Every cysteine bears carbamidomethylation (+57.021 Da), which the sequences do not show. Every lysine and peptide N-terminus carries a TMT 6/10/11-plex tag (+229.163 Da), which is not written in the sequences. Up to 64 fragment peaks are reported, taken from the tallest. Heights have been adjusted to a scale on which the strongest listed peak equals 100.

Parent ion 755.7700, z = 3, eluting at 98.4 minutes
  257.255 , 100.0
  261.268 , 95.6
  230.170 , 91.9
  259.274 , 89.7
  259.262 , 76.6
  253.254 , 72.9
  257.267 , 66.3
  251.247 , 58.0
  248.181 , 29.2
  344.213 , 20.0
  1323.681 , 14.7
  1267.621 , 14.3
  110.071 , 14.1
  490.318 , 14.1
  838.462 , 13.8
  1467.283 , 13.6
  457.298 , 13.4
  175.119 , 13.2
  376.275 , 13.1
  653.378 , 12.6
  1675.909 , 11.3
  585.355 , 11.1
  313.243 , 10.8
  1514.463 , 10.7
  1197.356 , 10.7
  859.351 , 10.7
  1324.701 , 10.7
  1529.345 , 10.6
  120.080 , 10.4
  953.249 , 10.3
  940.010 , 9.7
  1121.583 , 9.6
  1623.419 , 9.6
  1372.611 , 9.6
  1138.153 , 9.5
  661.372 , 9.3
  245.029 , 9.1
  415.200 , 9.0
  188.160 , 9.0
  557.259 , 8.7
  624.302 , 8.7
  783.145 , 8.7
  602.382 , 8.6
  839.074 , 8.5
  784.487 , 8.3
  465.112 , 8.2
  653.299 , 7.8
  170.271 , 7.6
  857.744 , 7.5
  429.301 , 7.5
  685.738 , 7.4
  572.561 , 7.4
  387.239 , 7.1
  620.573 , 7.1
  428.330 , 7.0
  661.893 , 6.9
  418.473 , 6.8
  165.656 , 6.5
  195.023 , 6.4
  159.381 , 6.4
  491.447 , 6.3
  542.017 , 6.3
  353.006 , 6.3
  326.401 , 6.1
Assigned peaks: {"y1": 376.275, "y2": 490.318, "y3": 653.378, "y5": 838.462, "y10": 1323.681, "b1": 344.213, "b2": 457.298, "b3": 585.355, "a2": 429.301, "cleaved tag": 230.170}
Peptide matches:
#1 NLQKPVMSAGQYNK, 90%
PTMs: only the fixed ones
Chemical formula: C92[13C]12H172N23[15N]3O27S
Intensity explained: 17%
Residues whose order the peaks leave open: P5-A9, G10-Q11

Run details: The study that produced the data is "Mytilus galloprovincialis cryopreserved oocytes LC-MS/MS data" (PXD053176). The analysed material came from Mytilus galloprovincialis. Sample conditions: material: oocytes; multiplexed conditions: seawater control, DMSO 1.5 M, ethylene glycol 1.5 M, each cryoprotectant with flash freezing or monitored slow freezing; fraction: 8. Enzyme: trypsin. Run on LTQ Orbitrap Elite.